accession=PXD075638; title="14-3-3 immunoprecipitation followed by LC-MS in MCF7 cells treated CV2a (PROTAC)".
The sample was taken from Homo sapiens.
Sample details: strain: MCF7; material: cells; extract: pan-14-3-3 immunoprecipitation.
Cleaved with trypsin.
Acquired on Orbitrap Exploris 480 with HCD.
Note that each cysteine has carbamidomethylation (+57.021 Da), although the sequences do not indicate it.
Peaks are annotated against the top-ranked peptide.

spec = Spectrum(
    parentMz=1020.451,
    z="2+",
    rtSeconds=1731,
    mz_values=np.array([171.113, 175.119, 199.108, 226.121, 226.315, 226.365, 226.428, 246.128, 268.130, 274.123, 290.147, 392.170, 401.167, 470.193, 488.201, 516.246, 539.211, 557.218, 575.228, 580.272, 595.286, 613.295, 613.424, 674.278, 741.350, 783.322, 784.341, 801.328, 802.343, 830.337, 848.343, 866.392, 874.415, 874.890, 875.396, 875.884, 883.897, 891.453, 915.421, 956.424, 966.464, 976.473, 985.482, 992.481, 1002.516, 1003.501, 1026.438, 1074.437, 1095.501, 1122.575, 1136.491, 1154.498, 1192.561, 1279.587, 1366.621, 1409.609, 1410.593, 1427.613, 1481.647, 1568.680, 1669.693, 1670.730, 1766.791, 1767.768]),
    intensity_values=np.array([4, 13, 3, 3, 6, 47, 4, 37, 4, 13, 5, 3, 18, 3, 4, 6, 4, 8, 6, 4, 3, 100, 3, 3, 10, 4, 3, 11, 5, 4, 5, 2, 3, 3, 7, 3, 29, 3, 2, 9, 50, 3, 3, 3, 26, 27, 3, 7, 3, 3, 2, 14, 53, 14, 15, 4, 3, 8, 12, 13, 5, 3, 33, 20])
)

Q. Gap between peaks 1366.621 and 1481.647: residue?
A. A residue mass of 115.027, that of aspartate (D), matches the observed gap of 115.026.

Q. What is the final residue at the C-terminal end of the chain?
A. Arginine, i.e. R.

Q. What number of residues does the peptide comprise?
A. 18 amino acid residues.

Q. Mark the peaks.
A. 175.119 -> y1, 290.147 -> y2, 516.246 -> y4, 613.295 -> y5, 741.350 -> y6, 966.464 -> y8, 1095.501 -> y9, 1192.561 -> y10, 1279.587 -> y11, 1366.621 -> y12, 1481.647 -> y13, 1568.680 -> y14, 1766.791 -> y16, 883.897 -> y16^2, 274.123 -> b2, 674.278 -> b6, 848.343 -> b8, 1074.437 -> b10, 1427.613 -> b13, 595.286 -> y5-H2O, 874.890 -> y16-H2O^2, 875.396 -> y16-NH3^2, 830.337 -> b8-H2O, 1409.609 -> b13-H2O, 1410.593 -> b13-NH3, 246.128 -> a2, 171.113 -> PT-CO internal, 199.108 -> PT internal, 226.121 -> PQ internal, 401.167 -> PTSD internal, 488.201 -> PTSDS internal, 575.228 -> PTSDSS internal, 580.272 -> PEPQQ internal

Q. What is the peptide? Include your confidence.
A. CLPTSDSSPEPQQPPEDR
Confidence: 99%
Alternative assignments: none found

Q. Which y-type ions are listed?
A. y1, y2, y4, y5, y6, y8, y9, y10, y11, y12, y13, y14 and y16.

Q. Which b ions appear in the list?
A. b2, b6, b8, b10 and b13.